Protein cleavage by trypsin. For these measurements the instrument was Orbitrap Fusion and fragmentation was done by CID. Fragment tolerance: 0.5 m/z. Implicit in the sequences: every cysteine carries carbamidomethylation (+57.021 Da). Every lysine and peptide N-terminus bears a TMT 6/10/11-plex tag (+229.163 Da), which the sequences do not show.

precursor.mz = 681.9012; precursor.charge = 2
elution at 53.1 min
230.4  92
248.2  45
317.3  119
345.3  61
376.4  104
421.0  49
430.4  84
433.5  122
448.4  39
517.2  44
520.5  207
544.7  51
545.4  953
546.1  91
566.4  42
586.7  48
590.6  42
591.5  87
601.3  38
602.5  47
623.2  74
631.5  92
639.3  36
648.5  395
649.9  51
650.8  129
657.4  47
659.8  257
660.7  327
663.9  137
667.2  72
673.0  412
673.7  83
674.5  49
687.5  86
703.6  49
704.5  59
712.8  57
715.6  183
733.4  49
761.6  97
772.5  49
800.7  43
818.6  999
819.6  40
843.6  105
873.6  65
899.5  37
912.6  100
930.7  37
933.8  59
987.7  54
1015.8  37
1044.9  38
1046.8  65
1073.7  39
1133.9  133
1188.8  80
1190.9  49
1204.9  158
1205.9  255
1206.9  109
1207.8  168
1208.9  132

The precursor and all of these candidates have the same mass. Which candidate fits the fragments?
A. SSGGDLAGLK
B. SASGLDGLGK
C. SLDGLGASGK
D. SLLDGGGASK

Best fit: C
Matching b and y ions: 5 for A, 7 for B, 18 for C and 10 for D.

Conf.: 0.99
Annotation: 376.4 y1 | 433.5 y2 | 520.5 y3 | 591.5 y4 | 648.5 y5 | 761.6 y6 | 818.6 y7 | 933.8 y8 | 1046.8 y9 | 317.3 b1 | 430.4 b2 | 545.4 b3 | 602.5 b4 | 715.6 b5 | 772.5 b6 | 843.6 b7 | 930.7 b8 | 987.7 b9 | 631.5 y5-NH3 | 800.7 y7-H2O | 912.6 b8-H2O | 687.5 a5 | 673.0 p-H2O++ | 819.6 y7 isotope